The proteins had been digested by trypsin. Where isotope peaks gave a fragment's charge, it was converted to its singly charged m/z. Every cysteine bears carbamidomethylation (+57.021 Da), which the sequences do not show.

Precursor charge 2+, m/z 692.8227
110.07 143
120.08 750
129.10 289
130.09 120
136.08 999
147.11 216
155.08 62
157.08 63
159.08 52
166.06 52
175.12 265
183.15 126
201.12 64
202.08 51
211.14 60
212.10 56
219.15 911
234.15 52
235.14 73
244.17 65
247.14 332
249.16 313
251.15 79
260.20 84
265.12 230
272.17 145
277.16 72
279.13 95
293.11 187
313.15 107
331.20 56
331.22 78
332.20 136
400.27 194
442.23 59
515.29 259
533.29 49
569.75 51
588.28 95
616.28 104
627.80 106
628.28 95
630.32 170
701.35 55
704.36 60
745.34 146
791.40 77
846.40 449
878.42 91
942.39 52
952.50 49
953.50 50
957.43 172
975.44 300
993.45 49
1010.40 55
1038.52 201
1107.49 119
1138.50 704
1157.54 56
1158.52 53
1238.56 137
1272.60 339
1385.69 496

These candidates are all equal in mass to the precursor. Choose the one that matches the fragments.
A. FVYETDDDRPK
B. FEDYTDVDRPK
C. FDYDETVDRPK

(A)

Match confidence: confident, 99%
Ion assignments: 120.08 (immonium F), 129.10 (y1-H2O), 130.09 (y1-NH3), 136.08 (immonium Y), 147.11 (y1), 219.15 (a2), 244.17 (y2), 247.14 (b2), 265.12 (YE-CO internal), 293.11 (YE internal), 400.27 (y3), 515.29 (y4), 569.75 (y9(2+)), 630.32 (y5), 745.34 (y6), 846.40 (y7), 957.43 (y8-H2O), 975.44 (y8), 1138.50 (y9)